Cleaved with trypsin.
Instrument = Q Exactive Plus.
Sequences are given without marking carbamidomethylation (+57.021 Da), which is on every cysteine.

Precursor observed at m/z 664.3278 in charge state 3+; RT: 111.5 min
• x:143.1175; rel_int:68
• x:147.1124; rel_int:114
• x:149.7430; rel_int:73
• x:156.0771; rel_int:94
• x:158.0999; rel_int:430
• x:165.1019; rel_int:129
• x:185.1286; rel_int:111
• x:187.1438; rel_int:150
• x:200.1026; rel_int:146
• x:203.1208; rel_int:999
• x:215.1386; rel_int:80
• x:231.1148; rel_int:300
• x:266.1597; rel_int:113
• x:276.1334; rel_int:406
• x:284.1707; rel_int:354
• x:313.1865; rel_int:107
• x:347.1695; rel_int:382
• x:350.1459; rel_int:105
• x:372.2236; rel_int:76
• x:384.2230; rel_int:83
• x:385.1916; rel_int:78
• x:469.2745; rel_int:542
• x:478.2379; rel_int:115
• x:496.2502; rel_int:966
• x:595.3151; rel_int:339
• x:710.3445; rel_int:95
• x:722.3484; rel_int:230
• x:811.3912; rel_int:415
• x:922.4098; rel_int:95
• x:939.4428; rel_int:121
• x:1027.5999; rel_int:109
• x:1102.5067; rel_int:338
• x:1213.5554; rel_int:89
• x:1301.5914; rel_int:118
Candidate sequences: {"MVFQALAQYQTDVPDHK": 0.99}
Modified residues: none
Precursor error: -0.1 ppm
Measured neutral mass: 1989.962 Da
Cleavage: one end was not made by the enzyme
Order taken from the database: M1-V2, F3-L6, A7-Q8
Peak labels:
* 147.1124 = y1
* 284.1707 = y2
* 200.1026 = y3^2+
* 496.2502 = y4
* 595.3151 = y5
* 710.3445 = y6
* 811.3912 = y7
* 939.4428 = y8
* 1102.5067 = y9
* 1301.5914 = y11
* 231.1148 = b2
* 266.1597 = y2-H2O
* 478.2379 = y4-H2O
* 1213.5554 = y10-NH3
* 203.1208 = a2
* 185.1286 = internal-AL
* 276.1334 = internal-FQ
* 313.1865 = internal-QAL
* 347.1695 = internal-FQA
* 350.1459 = internal-PDH
* 384.2230 = internal-QALA